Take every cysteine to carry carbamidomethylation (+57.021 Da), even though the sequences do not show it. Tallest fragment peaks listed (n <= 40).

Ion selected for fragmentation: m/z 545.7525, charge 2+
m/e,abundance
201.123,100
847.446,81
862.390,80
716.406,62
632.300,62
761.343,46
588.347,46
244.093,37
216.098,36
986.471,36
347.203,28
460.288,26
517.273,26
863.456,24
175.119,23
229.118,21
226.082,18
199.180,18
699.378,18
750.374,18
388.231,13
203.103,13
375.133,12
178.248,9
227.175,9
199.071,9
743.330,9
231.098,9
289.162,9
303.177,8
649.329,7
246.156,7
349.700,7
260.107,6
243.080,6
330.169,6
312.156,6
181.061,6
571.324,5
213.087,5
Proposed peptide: DLTEDEVNR, secure
Modified residues: none | Theoretical neutral mass: 1089.4938 Da | Error: -3.1 ppm | Bonds covered: 7 of 8 | Protein: Small ribosomal subunit protein uS13 (rpsM, Q2RFS3) | Residues: 47-55 | Taxon: Moorella thermoacetica | Observed mass: 1089.490 Da | Residues whose order the peaks leave open: D1-L2
Peak annotations:
a2	201.123
y7	862.390
y5	632.300
y6	761.343
y4	517.273
y1	175.119
b2	229.118
y3	388.231
TE-CO internal	203.103
y6-H2O	743.330
TE internal	231.098
y2	289.162
b3	330.169
b3-H2O	312.156
TE-H2O internal	213.087
Further peaks fit a co-eluting peptide: NEMQQITAR, charge 2, m/z 545.77; its peaks: b2 244.093, y2 246.156, y3 347.203, b3 375.133, y4 460.288, y5 588.347, y6 716.406, y7 847.446

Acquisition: This sample is of Moorella thermoacetica ATCC 39073 origin. Conditions of this sample: strain: ATCC 39073. Proteins were subjected to digestion with trypsin. Spectra were acquired by HCD fragmentation; the instrument was Orbitrap Fusion Lumos.